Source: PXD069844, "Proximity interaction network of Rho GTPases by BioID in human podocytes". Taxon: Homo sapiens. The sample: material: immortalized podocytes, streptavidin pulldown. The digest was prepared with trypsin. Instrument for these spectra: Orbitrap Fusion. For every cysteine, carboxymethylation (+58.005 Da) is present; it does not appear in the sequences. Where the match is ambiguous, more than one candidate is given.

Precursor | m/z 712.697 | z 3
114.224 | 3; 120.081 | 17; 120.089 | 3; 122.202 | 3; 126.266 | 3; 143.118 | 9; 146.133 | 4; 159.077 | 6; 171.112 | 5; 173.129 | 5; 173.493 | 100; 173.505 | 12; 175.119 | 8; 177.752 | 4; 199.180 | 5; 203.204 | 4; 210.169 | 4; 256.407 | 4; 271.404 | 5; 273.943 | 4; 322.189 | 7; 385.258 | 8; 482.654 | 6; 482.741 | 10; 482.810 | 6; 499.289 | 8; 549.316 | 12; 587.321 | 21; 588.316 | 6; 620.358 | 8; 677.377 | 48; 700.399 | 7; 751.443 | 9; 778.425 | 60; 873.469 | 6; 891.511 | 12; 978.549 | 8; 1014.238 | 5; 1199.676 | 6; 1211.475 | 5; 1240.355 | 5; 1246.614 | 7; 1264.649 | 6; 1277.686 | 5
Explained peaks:
- y1 +R, 175.12
- y2 +F, 322.19
- y4 +NL, 549.32
- y5 +A, 620.36
- y6 +G, 677.38
- y7 +T, 778.43
- y8 +L, 891.51
- y9 +S, 978.55
- y13, 1264.65
- b2 +GI, 171.11
- b5 +TNL, 499.29
- y13-H2O, 1246.61
- a2, 143.12
- internal TG, 159.08
- F immonium, 120.08
Match: GITNLCVIGGDGSLTGANLFR
Confidence in the match: about even
Alternative assignments: GITNLCVIGGDGSLTGANIFR [about even]
Leucine and isoleucine cannot be told apart here.
Observed mass: 2135.069 Da